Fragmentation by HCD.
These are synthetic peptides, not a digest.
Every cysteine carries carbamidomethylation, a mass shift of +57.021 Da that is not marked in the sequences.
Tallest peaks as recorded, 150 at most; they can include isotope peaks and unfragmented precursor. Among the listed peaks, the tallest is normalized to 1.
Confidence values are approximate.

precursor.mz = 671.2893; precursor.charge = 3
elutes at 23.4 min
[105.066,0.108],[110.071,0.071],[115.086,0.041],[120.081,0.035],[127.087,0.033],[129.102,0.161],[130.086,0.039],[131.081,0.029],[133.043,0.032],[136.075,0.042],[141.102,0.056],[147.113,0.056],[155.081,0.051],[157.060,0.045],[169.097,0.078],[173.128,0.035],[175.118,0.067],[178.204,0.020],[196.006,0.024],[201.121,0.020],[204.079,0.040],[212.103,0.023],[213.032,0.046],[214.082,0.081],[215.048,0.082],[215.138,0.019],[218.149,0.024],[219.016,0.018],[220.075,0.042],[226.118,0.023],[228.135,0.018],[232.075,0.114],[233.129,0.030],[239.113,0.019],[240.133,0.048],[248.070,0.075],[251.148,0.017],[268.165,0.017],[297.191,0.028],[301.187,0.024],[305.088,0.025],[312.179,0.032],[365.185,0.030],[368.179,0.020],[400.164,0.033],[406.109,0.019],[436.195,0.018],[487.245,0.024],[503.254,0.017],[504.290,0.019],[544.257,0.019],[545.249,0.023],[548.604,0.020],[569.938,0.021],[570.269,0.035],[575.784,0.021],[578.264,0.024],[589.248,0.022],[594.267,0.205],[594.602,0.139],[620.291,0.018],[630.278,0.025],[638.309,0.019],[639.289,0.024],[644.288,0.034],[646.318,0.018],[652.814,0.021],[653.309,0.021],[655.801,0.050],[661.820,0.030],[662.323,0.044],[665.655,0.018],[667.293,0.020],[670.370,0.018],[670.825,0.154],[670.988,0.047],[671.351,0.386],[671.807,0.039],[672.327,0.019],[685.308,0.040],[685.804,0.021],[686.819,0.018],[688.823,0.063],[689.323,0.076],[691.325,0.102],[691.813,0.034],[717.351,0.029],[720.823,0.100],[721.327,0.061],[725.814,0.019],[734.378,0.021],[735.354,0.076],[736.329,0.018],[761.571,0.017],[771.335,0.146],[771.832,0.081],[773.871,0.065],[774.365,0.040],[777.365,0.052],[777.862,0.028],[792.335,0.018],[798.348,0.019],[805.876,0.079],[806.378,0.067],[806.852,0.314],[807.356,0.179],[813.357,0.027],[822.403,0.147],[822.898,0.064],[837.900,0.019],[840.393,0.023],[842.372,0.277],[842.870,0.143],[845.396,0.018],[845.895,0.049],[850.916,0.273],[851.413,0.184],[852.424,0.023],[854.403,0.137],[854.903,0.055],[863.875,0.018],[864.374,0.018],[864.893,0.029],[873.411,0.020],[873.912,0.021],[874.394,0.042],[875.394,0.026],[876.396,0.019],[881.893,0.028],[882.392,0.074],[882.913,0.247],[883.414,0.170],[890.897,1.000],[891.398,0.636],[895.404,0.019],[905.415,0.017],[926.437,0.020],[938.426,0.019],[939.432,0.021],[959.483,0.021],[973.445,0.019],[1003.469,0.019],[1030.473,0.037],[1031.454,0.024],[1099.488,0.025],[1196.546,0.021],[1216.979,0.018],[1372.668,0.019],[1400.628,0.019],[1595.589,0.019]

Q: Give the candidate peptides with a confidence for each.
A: ACPAACACSTVERGCSVR
Est. probability: 99%

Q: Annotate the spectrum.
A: C(cam) immonium = 133.043, y1 = 175.118, a2 = 204.079, b2 = 232.075, int. PAA = 240.133, b4 = 400.164, y10++ = 575.784, y16+++ = 594.267, y16+++ isotope = 594.602, y11++ = 655.801, y12++ = 691.325, y6-NH3 = 717.351, y6 = 734.378, y13++ = 771.335, y13++ isotope = 771.832, y14++ = 806.852, y14++ isotope = 807.356, y15++ = 842.372, y15++ isotope = 842.870, y7-H2O = 845.396, y16-H2O++ = 881.893, y16-NH3++ = 882.392, y16++ = 890.897, y16++ isotope = 891.398